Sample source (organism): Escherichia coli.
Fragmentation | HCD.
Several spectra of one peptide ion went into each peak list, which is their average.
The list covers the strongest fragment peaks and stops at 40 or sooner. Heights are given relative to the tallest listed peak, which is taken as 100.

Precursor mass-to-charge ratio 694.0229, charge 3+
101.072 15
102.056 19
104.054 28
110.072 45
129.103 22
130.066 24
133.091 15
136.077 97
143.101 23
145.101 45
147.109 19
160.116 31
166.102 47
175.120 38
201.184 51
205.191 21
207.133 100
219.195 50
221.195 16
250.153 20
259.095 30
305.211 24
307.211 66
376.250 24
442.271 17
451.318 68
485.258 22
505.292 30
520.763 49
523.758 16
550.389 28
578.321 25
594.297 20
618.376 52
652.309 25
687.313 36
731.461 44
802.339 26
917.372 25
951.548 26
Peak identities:
175.120 → y1
485.258 → y3
687.313 → y5
802.339 → y6
917.372 → y7
376.250 → b1
505.292 → b2
618.376 → b3
731.461 → b4
951.548 → b6
102.056 → immonium E
136.077 → immonium Y
305.211 → intact tag
Proposed peptides:
  (itraq8)-AELLYGVIDN(deam)SDFYR, 99%
Modified residues: an iTRAQ 8-plex tag on the N-terminus and deamidation on N10
Intensity explained: 34%
Backbone bonds with an ion: 10 of 14
From protein: Phosphoserine aminotransferase (serC, P23721)
Position in protein: 273-287
Taxon: Escherichia coli
Order not fixed by the main ion series: Y5-G6, V7-I8, S11-D12, F13-Y14